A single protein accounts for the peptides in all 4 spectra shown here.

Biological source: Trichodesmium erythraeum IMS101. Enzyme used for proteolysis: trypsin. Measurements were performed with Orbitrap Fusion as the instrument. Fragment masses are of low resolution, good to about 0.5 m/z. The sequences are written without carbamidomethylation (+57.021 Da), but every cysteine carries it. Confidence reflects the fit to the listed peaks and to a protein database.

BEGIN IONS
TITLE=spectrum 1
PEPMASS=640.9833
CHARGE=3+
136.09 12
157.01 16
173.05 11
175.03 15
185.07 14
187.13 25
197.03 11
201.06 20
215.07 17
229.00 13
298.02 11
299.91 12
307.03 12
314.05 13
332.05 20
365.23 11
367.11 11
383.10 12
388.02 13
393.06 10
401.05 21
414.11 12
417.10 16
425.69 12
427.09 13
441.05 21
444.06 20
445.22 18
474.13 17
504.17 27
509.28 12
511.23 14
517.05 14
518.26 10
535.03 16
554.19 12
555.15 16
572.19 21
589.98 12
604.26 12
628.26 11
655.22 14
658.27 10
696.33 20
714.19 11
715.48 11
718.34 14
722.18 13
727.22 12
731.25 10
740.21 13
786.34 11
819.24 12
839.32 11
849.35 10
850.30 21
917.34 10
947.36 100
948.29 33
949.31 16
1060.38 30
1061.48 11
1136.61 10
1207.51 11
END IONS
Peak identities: 307.03: y2; 444.06: y3; 572.19: y4; 850.30: y6; 425.69: y6(2+); 947.36: y7; 474.13: y7(2+); 1060.38: y8; 1207.51: y9; 604.26: y9(2+); 215.07: b2; 427.09: y3-NH3; 554.19: y4-H2O; 555.15: y4-NH3; 197.03: b2-H2O; 187.13: a2; 696.33: b7-H2O or y11(2+); 948.29: y7 13C; 1061.48: y8 13C
Proposed sequence: ITLDSPSFLPFMQHCK (prob. 99%)

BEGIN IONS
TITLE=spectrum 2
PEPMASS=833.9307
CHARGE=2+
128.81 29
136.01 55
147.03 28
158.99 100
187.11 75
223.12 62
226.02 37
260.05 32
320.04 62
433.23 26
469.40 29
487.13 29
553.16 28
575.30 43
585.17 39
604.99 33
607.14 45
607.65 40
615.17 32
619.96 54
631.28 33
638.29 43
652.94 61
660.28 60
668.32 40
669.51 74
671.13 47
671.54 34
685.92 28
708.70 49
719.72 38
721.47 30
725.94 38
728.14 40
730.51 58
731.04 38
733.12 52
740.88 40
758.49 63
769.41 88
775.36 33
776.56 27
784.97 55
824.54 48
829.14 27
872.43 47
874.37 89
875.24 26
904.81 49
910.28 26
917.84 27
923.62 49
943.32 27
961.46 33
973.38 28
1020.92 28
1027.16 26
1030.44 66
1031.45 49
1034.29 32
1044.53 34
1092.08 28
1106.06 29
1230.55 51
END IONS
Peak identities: 147.03: y1; 260.05: y2; 631.28: y5; 874.37: y7; 973.38: y8; 487.13: y8(2+); 1044.53: y9; 1230.55: y11; 740.88: y13(2+); 187.11: b2; 158.99: a2; 136.01: imm. Y; 875.24: y7 13C
Proposed sequence: SVSYDAAVKDLEELK (prob. 99%)

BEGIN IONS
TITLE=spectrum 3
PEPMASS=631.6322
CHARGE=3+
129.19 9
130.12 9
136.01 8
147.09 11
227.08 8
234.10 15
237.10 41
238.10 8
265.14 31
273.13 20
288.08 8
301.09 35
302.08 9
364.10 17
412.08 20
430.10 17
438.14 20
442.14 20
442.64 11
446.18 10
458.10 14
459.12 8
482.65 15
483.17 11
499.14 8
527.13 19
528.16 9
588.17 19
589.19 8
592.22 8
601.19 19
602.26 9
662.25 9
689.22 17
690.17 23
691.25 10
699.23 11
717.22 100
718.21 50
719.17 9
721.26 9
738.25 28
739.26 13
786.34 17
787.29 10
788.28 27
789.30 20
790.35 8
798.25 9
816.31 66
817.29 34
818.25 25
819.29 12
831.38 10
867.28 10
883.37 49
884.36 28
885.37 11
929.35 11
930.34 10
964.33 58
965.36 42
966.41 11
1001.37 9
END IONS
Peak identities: 147.09: y1; 438.14: y3; 601.19: y4; 738.25: y5; 867.28: y6; 964.33: y7; 482.65: y7(2+); 301.09: b2; 430.10: b3; 588.17: b5; 717.22: b6; 816.31: b7; 929.35: b8; 721.26: y5-NH3; 412.08: b3-H2O; 699.23: b6-H2O; 798.25: b7-H2O; 273.13: a2; 689.22: a6; 136.01: imm. Y; 589.19: b5 13C; 602.26: y4 13C; 718.21: b6 13C; 739.26: y5 13C; 817.29: b7 13C; 965.36: y7 13C
Proposed sequence: HYETGEVLPEHYYQK (prob. 99%)

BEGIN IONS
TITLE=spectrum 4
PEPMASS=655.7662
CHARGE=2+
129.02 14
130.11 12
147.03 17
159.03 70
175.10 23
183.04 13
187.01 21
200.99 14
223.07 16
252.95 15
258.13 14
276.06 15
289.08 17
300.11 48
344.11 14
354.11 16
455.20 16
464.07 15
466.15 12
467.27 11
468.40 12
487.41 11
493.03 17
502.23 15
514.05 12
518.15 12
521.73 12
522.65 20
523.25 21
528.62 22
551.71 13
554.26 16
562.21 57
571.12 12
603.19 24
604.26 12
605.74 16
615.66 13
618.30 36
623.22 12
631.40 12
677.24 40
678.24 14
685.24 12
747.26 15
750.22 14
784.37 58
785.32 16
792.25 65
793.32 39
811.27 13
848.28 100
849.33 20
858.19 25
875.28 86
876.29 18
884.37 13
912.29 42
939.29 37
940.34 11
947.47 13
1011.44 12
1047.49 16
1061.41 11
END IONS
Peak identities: 175.10: y1; 289.08: y2; 562.21: y4; 677.24: y5; 792.25: y6; 939.29: y7; 618.30: y10-H2O(2+); 354.11: b4-H2O; 344.11: a4; 159.03: imm. W; 678.24: y5 13C; 793.32: y6 13C; 940.34: y7 13C
Proposed sequence: GGAWM(+15.99)DDCINR (prob. 99%)

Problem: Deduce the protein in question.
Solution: oligopeptidase A (Tery_4649, Q10VV5).

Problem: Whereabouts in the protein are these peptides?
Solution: ITLDSPSFLPFMQHCK (225-240), SVSYDAAVKDLEELK (311-325), GGAWMDDCINR (431-441), HYETGEVLPEHYYQK (536-550).

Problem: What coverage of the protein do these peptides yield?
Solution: 8%, that is 57 of 701 residues.